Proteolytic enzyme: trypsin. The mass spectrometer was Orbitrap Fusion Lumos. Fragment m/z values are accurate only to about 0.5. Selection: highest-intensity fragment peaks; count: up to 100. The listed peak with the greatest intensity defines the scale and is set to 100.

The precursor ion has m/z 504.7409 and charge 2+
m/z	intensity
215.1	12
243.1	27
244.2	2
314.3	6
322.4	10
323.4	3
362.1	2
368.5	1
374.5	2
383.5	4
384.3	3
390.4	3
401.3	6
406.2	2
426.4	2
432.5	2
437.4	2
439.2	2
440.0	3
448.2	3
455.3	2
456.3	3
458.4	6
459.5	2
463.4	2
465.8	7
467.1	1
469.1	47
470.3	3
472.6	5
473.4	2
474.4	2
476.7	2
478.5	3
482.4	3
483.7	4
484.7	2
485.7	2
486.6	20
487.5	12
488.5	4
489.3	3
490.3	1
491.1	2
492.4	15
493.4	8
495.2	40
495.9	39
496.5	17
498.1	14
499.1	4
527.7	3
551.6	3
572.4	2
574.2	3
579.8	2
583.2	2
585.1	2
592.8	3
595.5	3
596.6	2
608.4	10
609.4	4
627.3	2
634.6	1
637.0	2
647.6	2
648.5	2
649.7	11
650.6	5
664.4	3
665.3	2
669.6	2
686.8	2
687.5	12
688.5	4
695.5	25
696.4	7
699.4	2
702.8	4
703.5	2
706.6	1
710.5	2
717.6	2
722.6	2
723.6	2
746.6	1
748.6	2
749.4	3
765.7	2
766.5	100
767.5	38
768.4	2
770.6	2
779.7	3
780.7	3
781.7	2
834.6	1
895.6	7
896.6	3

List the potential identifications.
IEASGNDFR, 0.99

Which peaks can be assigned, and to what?
y2 (322.4), y5 (608.4), y6 (695.5), y7 (766.5), b2 (243.1), b3 (314.3), b4 (401.3), b5 (458.4), b7 (687.5), y7-NH3 (749.4), a2 (215.1), p-H2O++ (495.9), b5 isotope (459.5), y5 isotope (609.4), b7 isotope (688.5), y6 isotope (696.4), y7 isotope (767.5)

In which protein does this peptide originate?
trans-cinnamate 4-monooxygenase (C4H, F8QM89), residues 454 to 462 (shared; other genes: 3).